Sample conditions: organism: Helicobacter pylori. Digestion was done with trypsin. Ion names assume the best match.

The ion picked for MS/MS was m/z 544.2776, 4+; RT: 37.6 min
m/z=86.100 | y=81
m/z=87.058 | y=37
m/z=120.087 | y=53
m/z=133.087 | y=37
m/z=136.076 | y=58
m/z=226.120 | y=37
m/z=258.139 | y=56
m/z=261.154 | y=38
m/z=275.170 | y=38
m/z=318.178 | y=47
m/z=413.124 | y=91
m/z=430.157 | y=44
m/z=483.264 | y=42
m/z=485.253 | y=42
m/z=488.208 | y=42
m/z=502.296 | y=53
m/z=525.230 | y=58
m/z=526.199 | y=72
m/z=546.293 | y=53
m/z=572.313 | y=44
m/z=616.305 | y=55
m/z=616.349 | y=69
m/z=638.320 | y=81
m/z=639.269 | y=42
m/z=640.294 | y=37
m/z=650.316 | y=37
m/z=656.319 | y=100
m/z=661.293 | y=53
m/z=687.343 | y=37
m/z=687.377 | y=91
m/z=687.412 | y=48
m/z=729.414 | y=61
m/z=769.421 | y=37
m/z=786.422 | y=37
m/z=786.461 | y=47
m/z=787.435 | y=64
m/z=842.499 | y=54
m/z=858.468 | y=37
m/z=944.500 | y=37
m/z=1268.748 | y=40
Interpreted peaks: 261.15 -> y2; 318.18 -> y3; 616.35 -> y6; 687.38 -> y7; 786.46 -> y8; 944.50 -> y10; 430.16 -> b3; 656.32 -> b5; 769.42 -> b6; 413.12 -> b3-NH3; 525.23 -> b4-H2O; 638.32 -> b5-H2O
Proposed peptide: [Carbamidomethyl]-QDELLLEAFNSAVAANIGNK
ID confidence: outside chance
Precursor neutral mass: 2173.081 Da